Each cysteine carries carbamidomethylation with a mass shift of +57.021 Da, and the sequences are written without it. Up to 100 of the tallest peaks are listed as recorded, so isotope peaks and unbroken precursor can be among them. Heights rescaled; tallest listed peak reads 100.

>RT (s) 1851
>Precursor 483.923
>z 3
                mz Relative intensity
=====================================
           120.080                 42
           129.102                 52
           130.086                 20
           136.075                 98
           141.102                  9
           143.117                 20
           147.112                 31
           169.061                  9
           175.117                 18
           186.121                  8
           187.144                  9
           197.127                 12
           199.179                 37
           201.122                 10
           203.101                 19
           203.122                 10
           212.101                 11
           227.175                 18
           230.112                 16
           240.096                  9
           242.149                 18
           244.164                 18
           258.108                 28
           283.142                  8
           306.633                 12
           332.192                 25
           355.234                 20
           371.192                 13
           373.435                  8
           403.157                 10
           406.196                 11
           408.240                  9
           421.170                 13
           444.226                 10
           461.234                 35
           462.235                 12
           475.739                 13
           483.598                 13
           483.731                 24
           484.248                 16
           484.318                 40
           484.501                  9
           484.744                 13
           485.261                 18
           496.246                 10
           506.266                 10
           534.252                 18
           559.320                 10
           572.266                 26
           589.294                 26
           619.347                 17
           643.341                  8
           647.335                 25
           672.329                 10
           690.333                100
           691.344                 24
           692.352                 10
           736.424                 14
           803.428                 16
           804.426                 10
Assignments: y6 690.33 | immonium Y 136.08 | y1-H2O 129.10 | a2 199.18 | y4 461.23 | y1 147.11 | int QE 258.11 | y5 589.29 | y5-NH3 572.27 | b5 647.34 | y3 332.19 | b3 355.23 | y1-NH3 130.09 | b2 227.18 | int LQEY 534.25 | int LQ 242.15 | a5 619.35 | y7 803.43 | int TQ 230.11 | int QEY 421.17 | int LQE 371.19 | y4 M+1 462.24 | int EYI 406.20 | int TQ-H2O 212.10 | y6-H2O 672.33 | y7 M+1 804.43 | int QEY-H2O 403.16 | int QE-H2O 240.10
Sequence: ILQEYITQEGQK [very strong]
Modifications: none
Formula: C64H104N16O22
Matched intensity: 61%
Backbone bonds with an ion: 8 of 11
Precursor neutral mass: 1448.747 Da
Order not shown by the fragments: E4-Y5, G10-Q11

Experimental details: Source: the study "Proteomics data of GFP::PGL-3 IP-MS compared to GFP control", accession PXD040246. Sample source (organism): Caenorhabditis elegans. Sample details: material: embryos; treatment: heat stress (26 °C); extract: GFP-Trap immunoprecipitation. The sample was digested using trypsin. Instrument: Orbitrap Exploris 480 (fragmentation by HCD).